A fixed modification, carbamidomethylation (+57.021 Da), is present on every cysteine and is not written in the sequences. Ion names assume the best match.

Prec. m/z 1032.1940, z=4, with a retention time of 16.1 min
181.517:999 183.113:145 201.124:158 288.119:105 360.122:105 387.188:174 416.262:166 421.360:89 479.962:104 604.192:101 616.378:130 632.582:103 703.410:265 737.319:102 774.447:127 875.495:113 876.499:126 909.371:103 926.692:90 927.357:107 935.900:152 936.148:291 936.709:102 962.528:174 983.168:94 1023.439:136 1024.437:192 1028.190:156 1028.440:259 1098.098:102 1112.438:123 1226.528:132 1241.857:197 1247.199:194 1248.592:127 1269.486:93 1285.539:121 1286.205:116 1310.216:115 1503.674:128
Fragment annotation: b2-H2O (183.113), b2 (201.124), internal-TAD (288.119), internal-PM[+15.9949]D (360.122), b4 (387.188), y4 (416.262), y6 (616.378), y7 (703.410), y8 (774.447), y9 (875.495), y9 13C (876.499), y10 (962.528), b19-H2O++ (1028.440), y34+++ (1247.199), y35+++ (1285.539)
ID: VTADPMDEDMPSPPARHEPM[+15.9949]DHDMSDNESTASTVAVAR
Confidence in the match: 15%
Other possibilities: VTADPMDEDM[+15.9949]PSPPARHEPMDHDMSDNESTASTVAVAR, probability 15%; VTADPMDEDMPSPPARHEPMDHDM[+15.9949]SDNESTASTVAVAR, probability 15%; VTADPM[+15.9949]DEDMPSPPARHEPMDHDMSDNESTASTVAVAR, probability 15%; none of these, probability 40%
Neutral mass: 4124.747 Da

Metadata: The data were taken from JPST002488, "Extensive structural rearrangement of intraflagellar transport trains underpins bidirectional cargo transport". The specimen is from Chlamydomonas reinhardtii. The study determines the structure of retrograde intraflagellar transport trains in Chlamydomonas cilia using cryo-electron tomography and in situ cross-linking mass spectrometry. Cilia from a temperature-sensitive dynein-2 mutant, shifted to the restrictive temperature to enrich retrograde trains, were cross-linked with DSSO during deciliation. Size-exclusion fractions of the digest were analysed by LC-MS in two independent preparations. Conditions of this sample: strain: CC-4422 (dhc1b-3, mt+); genotype: dhc1b-3 temperature-sensitive dynein-2 heavy chain mutant; material: cilia; treatment: 34 °C for 10 hours, in situ DSSO cross-linking; medium: Tris-acetate-phosphate (TAP); extract: DSSO cross-linked peptides, size exclusion chromatography fraction; fraction: SEC B2. Proteolysis was carried out with trypsin. Tandem mass spectra were obtained on Orbitrap Eclipse.